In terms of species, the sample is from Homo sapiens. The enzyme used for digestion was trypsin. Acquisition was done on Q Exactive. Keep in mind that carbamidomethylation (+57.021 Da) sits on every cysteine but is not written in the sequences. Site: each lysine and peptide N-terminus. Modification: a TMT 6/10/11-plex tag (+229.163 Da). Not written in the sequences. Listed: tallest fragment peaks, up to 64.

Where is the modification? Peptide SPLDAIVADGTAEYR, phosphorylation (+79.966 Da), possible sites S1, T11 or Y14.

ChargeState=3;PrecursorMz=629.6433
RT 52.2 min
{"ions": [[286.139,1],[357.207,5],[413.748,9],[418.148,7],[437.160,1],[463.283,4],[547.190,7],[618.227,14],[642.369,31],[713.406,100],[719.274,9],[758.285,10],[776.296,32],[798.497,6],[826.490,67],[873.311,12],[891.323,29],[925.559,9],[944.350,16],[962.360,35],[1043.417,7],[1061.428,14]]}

Localized to Y14: SPLDAIVADGTAEY[+79.9663]R. Y14, not T11, is consistent with y2 at 418.148, y3 at 547.190 and y4 at 618.227. A fit to b5 at 713.406, b6 at 826.490 and y8 at 962.360 is obtained with Y14 and not with S1.

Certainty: secure, 99%
Explained peaks: 418.148 [y2] | 547.190 [y3] | 618.227 [y4] | 719.274 [y5] | 776.296 [y6] | 891.323 [y7] | 962.360 [y8] | 1061.428 [y9] | 642.369 [b4] | 713.406 [b5] | 826.490 [b6] | 925.559 [b7] | 758.285 [y6-H2O] | 873.311 [y7-H2O] | 437.160 [y7-H2O(2+)] | 944.350 [y8-H2O] | 1043.417 [y9-H2O] | 798.497 [a6] | 286.139 [int(VAD)]